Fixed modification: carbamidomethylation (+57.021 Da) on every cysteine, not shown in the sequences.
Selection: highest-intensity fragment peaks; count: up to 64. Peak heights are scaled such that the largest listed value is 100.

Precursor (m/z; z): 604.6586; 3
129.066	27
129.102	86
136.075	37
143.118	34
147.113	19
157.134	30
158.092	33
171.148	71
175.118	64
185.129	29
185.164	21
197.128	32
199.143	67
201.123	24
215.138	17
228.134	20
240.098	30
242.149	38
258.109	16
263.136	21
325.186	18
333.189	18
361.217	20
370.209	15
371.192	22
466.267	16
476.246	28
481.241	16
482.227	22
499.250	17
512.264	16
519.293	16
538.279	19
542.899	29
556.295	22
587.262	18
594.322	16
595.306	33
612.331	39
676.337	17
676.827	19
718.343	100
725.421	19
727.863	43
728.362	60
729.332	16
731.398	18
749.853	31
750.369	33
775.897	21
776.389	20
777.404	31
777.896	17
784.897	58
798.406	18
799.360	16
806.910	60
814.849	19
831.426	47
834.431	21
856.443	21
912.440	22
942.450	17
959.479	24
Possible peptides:
1. QLEQIIQQLNQDVSR: 99%
Mods: none; Calculated monoisotopic mass: 1810.9537 Da; Precursor mass error: +0.1 ppm; Backbone bonds with an ion: 11 of 14; Residues whose order the peaks leave open: Q1-L2, N10-Q11, V13-S14
Peak assignments:
129.066	27 none
129.102	86 none
136.075	37 none
143.118	34 none
147.113	19 none
157.134	30 none
158.092	33 y1-NH3
171.148	71 none
175.118	64 y1
185.129	29 none
185.164	21 none
197.128	32 none
199.143	67 none
201.123	24 none
215.138	17 none
228.134	20 none
240.098	30 none
242.149	38 b2
258.109	16 none
263.136	21 none
325.186	18 none
333.189	18 none
361.217	20 y3
370.209	15 int. IQQ
371.192	22 b3
466.267	16 none
476.246	28 y4
481.241	16 b4-H2O
482.227	22 b4-NH3
499.250	17 b4
512.264	16 none
519.293	16 none
538.279	19 none
542.899	29 none
556.295	22 none
587.262	18 none
594.322	16 b5-H2O
595.306	33 b5-NH3
612.331	39 b5
676.337	17 none
676.827	19 none
718.343	100 y6
725.421	19 b6
727.863	43 none
728.362	60 none
729.332	16 none
731.398	18 none
749.853	31 none
750.369	33 none
775.897	21 none
776.389	20 none
777.404	31 y13-NH3²⁺
777.896	17 none
784.897	58 none
798.406	18 none
799.360	16 none
806.910	60 none
814.849	19 none
831.426	47 y7
834.431	21 none
856.443	21 none
912.440	22 none
942.450	17 y8-NH3
959.479	24 y8

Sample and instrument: Species: Bacillus atrophaeus ATCC 9372. Digestion protease: trypsin. For these measurements the instrument was Q Exactive HF.